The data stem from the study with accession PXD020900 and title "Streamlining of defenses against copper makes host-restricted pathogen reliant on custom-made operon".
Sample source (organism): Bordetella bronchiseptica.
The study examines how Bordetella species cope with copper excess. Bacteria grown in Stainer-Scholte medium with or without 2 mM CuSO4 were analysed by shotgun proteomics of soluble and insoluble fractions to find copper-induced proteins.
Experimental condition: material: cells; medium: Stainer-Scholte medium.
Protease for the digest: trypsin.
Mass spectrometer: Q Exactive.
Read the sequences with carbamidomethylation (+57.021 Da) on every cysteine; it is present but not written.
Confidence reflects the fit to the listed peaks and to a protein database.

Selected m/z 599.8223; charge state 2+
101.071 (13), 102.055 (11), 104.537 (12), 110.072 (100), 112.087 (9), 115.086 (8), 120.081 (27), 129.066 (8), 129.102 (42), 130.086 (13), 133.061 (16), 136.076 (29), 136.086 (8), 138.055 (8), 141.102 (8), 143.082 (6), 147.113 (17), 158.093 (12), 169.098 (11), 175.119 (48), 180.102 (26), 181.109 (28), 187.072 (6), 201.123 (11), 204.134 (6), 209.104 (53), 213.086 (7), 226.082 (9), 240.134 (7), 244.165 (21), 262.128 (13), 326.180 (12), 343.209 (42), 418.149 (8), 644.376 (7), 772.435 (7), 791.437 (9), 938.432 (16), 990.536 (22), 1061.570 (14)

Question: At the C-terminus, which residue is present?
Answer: The residue is arginine (R).

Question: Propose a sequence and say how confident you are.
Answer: HAAQFSLTPAR
Estimated confidence: 99%

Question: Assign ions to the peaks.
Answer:
mz,ion
110.072,imm. H
209.104,b(2)
175.119,y(1)
343.209,y(3)
181.109,a(2)
120.081,imm. F
990.536,y(9)
1061.570,y(10)
101.071,imm. Q
262.128,b(3)-H2O
326.180,y(3)-NH3
158.093,y(1)-NH3
169.098,internal PA
201.123,internal SL
112.087,imm. R-NH3
791.437,y(7)
141.102,internal PA-CO
115.086,internal AA-CO
644.376,y(6)
143.082,internal AA

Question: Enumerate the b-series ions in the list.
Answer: b2.

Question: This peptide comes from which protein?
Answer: CoA-transferase family III protein (L490_2698, A0ABR4RIZ8), residues 444 to 454.

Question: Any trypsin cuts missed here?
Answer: There are none.

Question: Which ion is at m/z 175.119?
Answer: The identity of the m/z 175.119 peak is y(1): the last residue (R), charge 1+.